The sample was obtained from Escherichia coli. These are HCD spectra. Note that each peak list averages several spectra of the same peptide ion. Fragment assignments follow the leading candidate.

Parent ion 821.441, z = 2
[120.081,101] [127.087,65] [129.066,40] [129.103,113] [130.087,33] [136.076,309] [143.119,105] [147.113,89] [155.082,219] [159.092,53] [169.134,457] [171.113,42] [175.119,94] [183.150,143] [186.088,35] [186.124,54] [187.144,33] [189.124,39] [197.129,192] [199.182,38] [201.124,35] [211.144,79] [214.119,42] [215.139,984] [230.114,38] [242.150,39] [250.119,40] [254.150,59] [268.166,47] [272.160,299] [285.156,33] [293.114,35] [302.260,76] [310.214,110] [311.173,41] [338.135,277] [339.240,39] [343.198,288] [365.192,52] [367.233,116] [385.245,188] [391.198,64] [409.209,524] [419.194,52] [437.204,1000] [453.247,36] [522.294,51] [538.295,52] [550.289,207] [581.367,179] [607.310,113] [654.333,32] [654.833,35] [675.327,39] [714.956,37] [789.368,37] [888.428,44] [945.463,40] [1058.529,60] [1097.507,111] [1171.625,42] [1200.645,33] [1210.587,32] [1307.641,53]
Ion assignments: y_2 (189.124), y_4 (343.198), b_3 (365.192), b_5 (675.327), b_6 (789.368), b_7 (888.428), b_8 (945.463), b_9 (1058.529), b_10 (1171.625), y_2-H2O (171.113), Imm-F (120.081), Imm-Y (136.076)
Plausible peptides: {"VHQYFNVGLIQPGAV": 0.90}
Intensity explained: 14%
Backbone bonds with an ion: 9 of 14
Order taken from the database: V1-Q3, Y4-F5, P12-G13, A14-V15